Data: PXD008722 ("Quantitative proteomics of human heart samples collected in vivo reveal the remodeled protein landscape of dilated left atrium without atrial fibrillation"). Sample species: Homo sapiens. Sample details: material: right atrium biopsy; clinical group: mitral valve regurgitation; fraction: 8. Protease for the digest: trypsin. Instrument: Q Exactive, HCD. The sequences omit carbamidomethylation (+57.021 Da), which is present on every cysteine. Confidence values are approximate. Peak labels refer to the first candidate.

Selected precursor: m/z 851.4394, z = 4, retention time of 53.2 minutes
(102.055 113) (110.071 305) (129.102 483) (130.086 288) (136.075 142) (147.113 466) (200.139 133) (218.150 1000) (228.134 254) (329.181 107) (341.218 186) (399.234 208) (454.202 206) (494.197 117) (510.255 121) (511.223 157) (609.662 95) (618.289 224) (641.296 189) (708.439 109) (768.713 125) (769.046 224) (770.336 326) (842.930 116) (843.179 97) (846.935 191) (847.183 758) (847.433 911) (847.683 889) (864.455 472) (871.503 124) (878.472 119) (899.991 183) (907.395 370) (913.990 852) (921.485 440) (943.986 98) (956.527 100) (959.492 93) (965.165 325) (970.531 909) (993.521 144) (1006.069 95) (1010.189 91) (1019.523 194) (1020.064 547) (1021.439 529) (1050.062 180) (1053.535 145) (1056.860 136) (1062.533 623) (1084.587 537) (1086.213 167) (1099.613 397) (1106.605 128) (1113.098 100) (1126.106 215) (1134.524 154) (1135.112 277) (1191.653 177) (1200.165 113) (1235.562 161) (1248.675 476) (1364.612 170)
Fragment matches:
102.055 imm(E)
110.071 imm(H)
129.102 y1-H2O
130.086 y1-NH3
136.075 imm(Y)
147.113 y1
200.139 y2-H2O
218.150 y2
228.134 internal LN
329.181 y3-H2O
399.234 b3
454.202 y7^2+
510.255 y4
511.223 y8^2+
609.662 b15^3+
618.289 y10^2+
641.296 y5
708.439 b6
768.713 y19^3+
769.046 y19^3+ M+1
770.336 y6
846.935 prec-H2O^4+
847.183 prec-NH3^4+
847.433 prec-NH3^4+ M+1
847.683 prec-NH3^4+ M+2
864.455 b14^2+
871.503 b7
878.472 b22^3+
907.395 y7
913.990 b15^2+
921.485 b23^3+
965.165 b24^3+
970.531 b16^2+
1019.523 b25^3+
1020.064 b17^2+
1021.439 y8
1062.533 b26^3+
1084.587 b18^2+
1086.213 b27^3+
1099.613 b9
1126.106 b19-H2O^2+
1134.524 y9
1135.112 b19^2+
1191.653 b20^2+
1235.562 y10
1248.675 b21^2+
1364.612 y11
Best candidate: LERPVIYIDQTRENVLVETLNHEMYEAK (high, 99%)
Formula: C150H240N40O48S
Precursor mass error: -0.1 ppm
Cleavages seen: 18 of 27
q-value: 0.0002
Protein: Amine oxidase [flavin-containing] B (MAOB, P27338)
Position in protein: 231-258
Taxon: Homo sapiens
Order not shown by the fragments: L1-R3, P4-I6, I8-D9, Q10-N14